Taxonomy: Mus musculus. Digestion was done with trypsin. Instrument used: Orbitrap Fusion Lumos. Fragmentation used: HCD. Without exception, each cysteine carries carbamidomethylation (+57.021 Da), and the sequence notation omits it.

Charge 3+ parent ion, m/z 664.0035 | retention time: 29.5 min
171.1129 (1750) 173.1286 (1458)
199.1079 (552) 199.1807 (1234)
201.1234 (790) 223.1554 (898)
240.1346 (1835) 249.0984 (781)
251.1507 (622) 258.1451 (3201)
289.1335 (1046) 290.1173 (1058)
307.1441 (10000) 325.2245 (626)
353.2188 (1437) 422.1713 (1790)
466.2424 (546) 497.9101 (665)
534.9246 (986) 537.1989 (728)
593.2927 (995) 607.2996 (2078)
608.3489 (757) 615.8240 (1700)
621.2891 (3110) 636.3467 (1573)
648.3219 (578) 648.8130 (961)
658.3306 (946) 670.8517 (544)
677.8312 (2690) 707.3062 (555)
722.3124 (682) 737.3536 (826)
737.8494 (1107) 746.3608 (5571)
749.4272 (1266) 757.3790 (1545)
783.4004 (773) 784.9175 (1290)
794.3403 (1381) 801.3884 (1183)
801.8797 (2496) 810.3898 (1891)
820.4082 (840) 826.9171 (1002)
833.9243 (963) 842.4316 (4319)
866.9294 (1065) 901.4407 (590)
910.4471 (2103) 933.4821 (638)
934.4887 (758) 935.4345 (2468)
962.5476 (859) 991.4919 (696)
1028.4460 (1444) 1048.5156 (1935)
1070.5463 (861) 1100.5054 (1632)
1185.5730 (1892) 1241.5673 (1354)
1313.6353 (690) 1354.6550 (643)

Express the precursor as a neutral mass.
In daltons, 1988.989, from (m/z − 1.00728) × 3.

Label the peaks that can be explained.
m/z 171.1129: b2
m/z 173.1286: internal LS-CO
m/z 201.1234: internal LS
m/z 223.1554: internal HI-CO
m/z 240.1346: b3-H2O
m/z 251.1507: internal HI
m/z 258.1451: b3
m/z 289.1335: y2-H2O
m/z 290.1173: y2-NH3
m/z 307.1441: y2
m/z 353.2188: b4-H2O
m/z 422.1713: y3
m/z 466.2424: internal SLQH
m/z 537.1989: y4
m/z 607.2996: y16^3+
m/z 608.3489: a6
m/z 621.2891: y11^2+
m/z 636.3467: b6
m/z 658.3306: precursor-NH3^3+
m/z 677.8312: y12^2+
m/z 707.3062: y6
m/z 737.3536: y13-H2O^2+
m/z 737.8494: y13-NH3^2+
m/z 746.3608: y13^2+
m/z 749.4272: b7
m/z 784.9175: b15^2+
m/z 794.3403: y7
m/z 801.3884: y14-H2O^2+
m/z 801.8797: y14-NH3^2+
m/z 810.3898: y14^2+
m/z 833.9243: b16-NH3^2+
m/z 842.4316: b16^2+
m/z 866.9294: y15^2+
m/z 901.4407: y16-H2O^2+
m/z 910.4471: y16^2+
m/z 962.5476: b9
m/z 1028.4460: y9
m/z 1241.5673: y11
m/z 1354.6550: y12

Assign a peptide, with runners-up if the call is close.
GLSLQHIGRPHSGIDDCK
Est. probability: 0.99
Alternative assignments: -